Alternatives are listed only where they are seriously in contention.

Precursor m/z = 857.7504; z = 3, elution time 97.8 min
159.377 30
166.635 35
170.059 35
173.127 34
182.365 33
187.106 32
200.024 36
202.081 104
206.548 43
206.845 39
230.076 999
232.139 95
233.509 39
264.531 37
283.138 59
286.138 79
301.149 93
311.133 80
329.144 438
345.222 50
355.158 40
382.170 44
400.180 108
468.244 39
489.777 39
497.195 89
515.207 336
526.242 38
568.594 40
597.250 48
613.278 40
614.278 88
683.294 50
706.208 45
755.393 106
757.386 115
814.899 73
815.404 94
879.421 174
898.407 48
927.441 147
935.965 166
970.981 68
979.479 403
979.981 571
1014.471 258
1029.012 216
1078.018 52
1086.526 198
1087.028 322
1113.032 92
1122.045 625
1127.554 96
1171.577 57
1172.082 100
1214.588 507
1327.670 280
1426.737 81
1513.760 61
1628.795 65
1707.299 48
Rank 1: [Carbamidomethyl]-DGVADVSIEDSVISLSGDHC[Carbamidomethyl]IIGR
Confidence: 40%
Also possible: D[Carbamidomethyl]GVADVSIEDSVISLSGDHC[Carbamidomethyl]IIGR (prob. 25%)
The peaks do not settle the modification site.
Observed mass: 2570.229 Da
Fragment assignments (top candidate): 232.139 is y2; 345.222 is y3; 755.393 is y6; 927.441 is y8; 1014.471 is y9; 1127.554 is y10; 1214.588 is y11; 1327.670 is y12; 1426.737 is y13; 1513.760 is y14; 757.386 is y14^2+; 1628.795 is y15; 814.899 is y15^2+; 879.421 is y16^2+; 935.965 is y17^2+; 979.479 is y18^2+; 1029.012 is y19^2+; 1086.526 is y20^2+; 1122.045 is y21^2+; 1171.577 is y22^2+; 230.076 is b2; 329.144 is b3; 400.180 is b4; 515.207 is b5; 614.278 is b6; 1078.018 is y20-NH3^2+; 1113.032 is y21-H2O^2+; 311.133 is b3-H2O; 382.170 is b4-H2O; 497.195 is b5-H2O; 683.294 is b7-H2O; 202.081 is a2; 301.149 is a3; 187.106 is int. VS; 286.138 is int. VAD; 815.404 is y15^2+ isotope; 979.981 is y18^2+ isotope; 1087.028 is y20^2+ isotope; 1172.082 is y22^2+ isotope

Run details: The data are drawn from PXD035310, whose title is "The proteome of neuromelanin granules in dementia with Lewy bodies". organism=Homo sapiens. Enzyme used for proteolysis: trypsin. Acquisition details: instrument Orbitrap Fusion Lumos, fragmentation HCD.